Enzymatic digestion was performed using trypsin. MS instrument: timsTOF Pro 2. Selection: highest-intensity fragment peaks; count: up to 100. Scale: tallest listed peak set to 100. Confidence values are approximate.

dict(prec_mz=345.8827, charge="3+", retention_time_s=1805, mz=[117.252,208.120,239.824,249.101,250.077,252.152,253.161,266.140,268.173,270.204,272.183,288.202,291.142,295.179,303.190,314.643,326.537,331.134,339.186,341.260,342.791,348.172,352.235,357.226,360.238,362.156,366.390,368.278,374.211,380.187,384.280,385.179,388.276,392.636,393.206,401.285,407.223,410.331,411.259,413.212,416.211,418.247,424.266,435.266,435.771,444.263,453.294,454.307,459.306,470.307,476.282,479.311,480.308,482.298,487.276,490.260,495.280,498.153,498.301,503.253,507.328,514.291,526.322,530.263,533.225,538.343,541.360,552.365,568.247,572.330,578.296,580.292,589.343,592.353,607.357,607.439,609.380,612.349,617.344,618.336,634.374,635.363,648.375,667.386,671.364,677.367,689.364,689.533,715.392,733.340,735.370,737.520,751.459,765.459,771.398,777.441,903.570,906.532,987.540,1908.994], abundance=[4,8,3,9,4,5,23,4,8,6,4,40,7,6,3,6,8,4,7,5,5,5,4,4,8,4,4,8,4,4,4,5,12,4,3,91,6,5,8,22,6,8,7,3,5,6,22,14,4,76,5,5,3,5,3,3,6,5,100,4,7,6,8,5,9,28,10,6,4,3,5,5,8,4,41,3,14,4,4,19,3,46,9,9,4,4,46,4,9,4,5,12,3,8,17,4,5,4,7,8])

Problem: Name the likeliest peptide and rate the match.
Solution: IRVEHIIR, 0.98

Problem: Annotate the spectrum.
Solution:
m/z 288.20: y2
m/z 401.29: y3
m/z 538.34: y4
m/z 667.39: y5
m/z 498.30: b4
m/z 635.36: b5
m/z 352.24: b3-17
m/z 617.34: b5-18
m/z 618.34: b5-17
m/z 470.31: a4

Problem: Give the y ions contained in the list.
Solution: y2, y3, y4 and y5.